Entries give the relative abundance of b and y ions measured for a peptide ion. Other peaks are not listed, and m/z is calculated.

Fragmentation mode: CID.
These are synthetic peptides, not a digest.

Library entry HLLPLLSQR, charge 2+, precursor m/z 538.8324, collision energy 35
(175.119, 1) "y1"|(251.150, 59) "b2"|(252.150, 5) "y4(2+)"|(357.219, 2) "y6(2+)"|(364.234, 24) "b3"|(390.210, 3) "y3"|
(413.761, 1) "y7(2+)"|(503.294, 3) "y4"|(574.371, 1) "b5"|(616.378, 2) "y5"|(687.455, 2) "b6"|(713.430, 100) "y6"|
(826.515, 84) "y7"|(902.546, 1) "b8"|(939.599, 12) "y8"

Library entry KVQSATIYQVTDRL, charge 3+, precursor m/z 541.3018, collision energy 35
(228.171, 1) "b2"|(288.203, 2) "y2"|(302.177, 7) "y5(2+)"|(356.229, 7) "b3"|(364.719, 3) "b7(2+)"|(366.206, 10) "y6(2+)"|
(403.230, 20) "y3"|(443.261, 2) "b4"|(446.250, 25) "b8(2+)"|(447.738, 27) "y7(2+)"|(504.278, 94) "y4"|(510.280, 35) "b9(2+)"|
(514.298, 10) "b5"|(554.803, 4) "y9(2+)"|(559.814, 46) "b10(2+)"|(590.322, 1) "y10(2+)"|(603.346, 48) "y5"|(610.338, 13) "b11(2+)"|
(615.346, 7) "b6"|(633.838, 2) "y11(2+)"|(667.851, 4) "b12(2+)"|(697.867, 2) "y12(2+)"|(728.430, 37) "b7"|(731.405, 20) "y6"|
(745.902, 100) "b13(2+)"|(747.402, 21) "y13(2+)"|(891.493, 12) "b8"|(894.468, 5) "y7"|(1019.552, 8) "b9"

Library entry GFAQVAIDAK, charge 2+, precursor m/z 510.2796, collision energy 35
(147.113, 2) "y1"|(205.097, 33) "b2"|(218.150, 20) "y2"|(276.134, 27) "b3"|(333.177, 79) "y3"|(372.716, 9) "y7(2+)"|
(404.193, 24) "b4"|(408.235, 58) "y8(2+)"|(446.261, 58) "y4"|(481.769, 4) "y9(2+)"|(503.261, 20) "b5"|(517.298, 100) "y5"|
(574.298, 41) "b6"|(616.366, 91) "y6"|(687.382, 77) "b7"|(744.425, 58) "y7"|(802.409, 18) "b8"|(815.462, 79) "y8"|
(873.446, 16) "b9"

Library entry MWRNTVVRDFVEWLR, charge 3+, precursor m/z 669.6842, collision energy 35
(288.203, 1) "y2"|(318.127, 2) "b2"|(394.697, 1) "b6(2+)"|(474.282, 25) "y3"|(522.282, 9) "b8(2+)"|(560.799, 4) "y8(2+)"|
(579.795, 29) "b9(2+)"|(588.271, 2) "b4"|(603.325, 11) "y4"|(610.333, 5) "y9(2+)"|(653.330, 5) "b10(2+)"|(659.867, 4) "y10(2+)"|
(689.319, 6) "b5"|(702.393, 15) "y5"|(710.391, 5) "y11(2+)"|(767.412, 100) "y12(2+)"|(788.387, 7) "b6"|(845.463, 1) "y13(2+)"|
(849.462, 23) "y6"|(860.425, 38) "b13(2+)"|(887.456, 5) "b7"|(916.967, 33) "b14(2+)"|(964.489, 13) "y7"